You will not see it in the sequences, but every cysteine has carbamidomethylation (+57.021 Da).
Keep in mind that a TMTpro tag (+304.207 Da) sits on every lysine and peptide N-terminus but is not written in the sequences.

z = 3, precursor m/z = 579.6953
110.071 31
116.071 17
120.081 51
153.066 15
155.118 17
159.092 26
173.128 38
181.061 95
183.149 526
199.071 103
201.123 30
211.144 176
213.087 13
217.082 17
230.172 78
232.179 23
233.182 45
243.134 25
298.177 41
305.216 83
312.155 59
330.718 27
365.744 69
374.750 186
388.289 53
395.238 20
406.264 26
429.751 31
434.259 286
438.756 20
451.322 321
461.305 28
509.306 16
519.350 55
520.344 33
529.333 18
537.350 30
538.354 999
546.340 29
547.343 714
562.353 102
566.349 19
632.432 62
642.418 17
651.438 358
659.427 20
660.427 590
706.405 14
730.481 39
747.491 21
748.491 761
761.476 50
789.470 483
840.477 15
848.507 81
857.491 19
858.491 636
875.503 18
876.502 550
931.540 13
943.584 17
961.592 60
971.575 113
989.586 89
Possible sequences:
1. ELLESLPLSK [firm, 99%]
PTMs: only the fixed ones
Chemical formula: C67[13C]14H139N13[15N]4O23
Calculated mass: 1736.0581 Da
Precursor error: +3.4 ppm
Share of listed intensity explained: 89%
Residues the ladder does not order: none
Explained peaks:
110.071 31 unassigned
116.071 17 unassigned
120.081 51 unassigned
153.066 15 unassigned
155.118 17 unassigned
159.092 26 unassigned
173.128 38 int. SL-CO
181.061 95 unassigned
183.149 526 int. LP-CO
199.071 103 int. ES-H2O
201.123 30 int. SL
211.144 176 int. LP
213.087 13 unassigned
217.082 17 int. ES
230.172 78 unassigned
232.179 23 unassigned
233.182 45 unassigned
243.134 25 int. LE
298.177 41 int. SLP
305.216 83 whole tag
312.155 59 unassigned
330.718 27 unassigned
365.744 69 y4-H2O++
374.750 186 y4++
388.289 53 unassigned
395.238 20 unassigned
406.264 26 a1+
429.751 31 unassigned
434.259 286 b1+
438.756 20 unassigned
451.322 321 y1+
461.305 28 unassigned
509.306 16 unassigned
519.350 55 a2+
520.344 33 y2-H2O+
529.333 18 b2-H2O+
537.350 30 unassigned
538.354 999 y2+
546.340 29 unassigned
547.343 714 b2+
562.353 102 unassigned
566.349 19 unassigned
632.432 62 a3+
642.418 17 b3-H2O+
651.438 358 y3+
659.427 20 unassigned
660.427 590 b3+
706.405 14 unassigned
730.481 39 y4-H2O+
747.491 21 unassigned
748.491 761 y4+
761.476 50 a4+
789.470 483 b4+
840.477 15 unassigned
848.507 81 a5+
857.491 19 unassigned
858.491 636 b5-H2O+
875.503 18 unassigned
876.502 550 b5+
931.540 13 unassigned
943.584 17 unassigned
961.592 60 a6+
971.575 113 b6-H2O+
989.586 89 b6+

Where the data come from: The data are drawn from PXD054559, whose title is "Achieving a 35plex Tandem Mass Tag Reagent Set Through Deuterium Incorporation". Sampled organism(s): Homo sapiens. Sample conditions: material: cells. The protease used was trypsin. Fragmentation was done with HCD.